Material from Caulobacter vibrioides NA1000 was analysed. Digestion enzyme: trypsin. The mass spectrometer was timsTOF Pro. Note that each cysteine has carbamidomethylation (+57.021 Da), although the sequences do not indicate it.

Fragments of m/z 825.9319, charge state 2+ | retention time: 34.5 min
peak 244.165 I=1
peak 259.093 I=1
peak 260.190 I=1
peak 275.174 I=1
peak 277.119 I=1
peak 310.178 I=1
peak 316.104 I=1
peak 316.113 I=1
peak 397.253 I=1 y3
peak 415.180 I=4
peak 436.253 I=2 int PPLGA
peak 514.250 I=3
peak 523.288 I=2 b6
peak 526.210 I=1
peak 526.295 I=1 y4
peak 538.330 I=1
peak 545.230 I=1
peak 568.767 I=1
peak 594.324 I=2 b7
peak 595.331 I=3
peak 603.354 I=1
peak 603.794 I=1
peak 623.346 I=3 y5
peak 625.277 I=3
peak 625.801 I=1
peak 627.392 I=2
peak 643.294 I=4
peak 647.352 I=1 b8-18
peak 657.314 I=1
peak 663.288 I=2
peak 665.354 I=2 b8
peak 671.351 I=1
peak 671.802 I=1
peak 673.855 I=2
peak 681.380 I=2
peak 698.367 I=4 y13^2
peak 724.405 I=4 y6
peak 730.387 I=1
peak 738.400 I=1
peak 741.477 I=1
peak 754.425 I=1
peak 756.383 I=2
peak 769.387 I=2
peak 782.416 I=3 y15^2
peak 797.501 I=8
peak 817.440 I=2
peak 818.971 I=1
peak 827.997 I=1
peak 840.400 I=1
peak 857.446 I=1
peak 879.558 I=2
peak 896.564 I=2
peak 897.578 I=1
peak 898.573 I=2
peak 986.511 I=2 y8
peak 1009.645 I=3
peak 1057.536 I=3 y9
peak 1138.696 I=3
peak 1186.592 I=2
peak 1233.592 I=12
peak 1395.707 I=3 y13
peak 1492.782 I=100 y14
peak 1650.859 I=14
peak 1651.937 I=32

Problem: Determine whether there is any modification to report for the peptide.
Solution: None.

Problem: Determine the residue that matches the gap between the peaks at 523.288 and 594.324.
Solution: A residue mass of 71.037, that of alanine (A), matches the observed gap of 71.036.

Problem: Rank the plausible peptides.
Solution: SAPPLGAAFDTPEHIK
Confidence: 99%

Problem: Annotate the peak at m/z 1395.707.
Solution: m/z 1395.707, ion y13, the last 13 residues (PLGAAFDTPEHIK), charge 1+.

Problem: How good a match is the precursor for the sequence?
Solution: m/z (calc) = 825.9279; error = +4.8 ppm.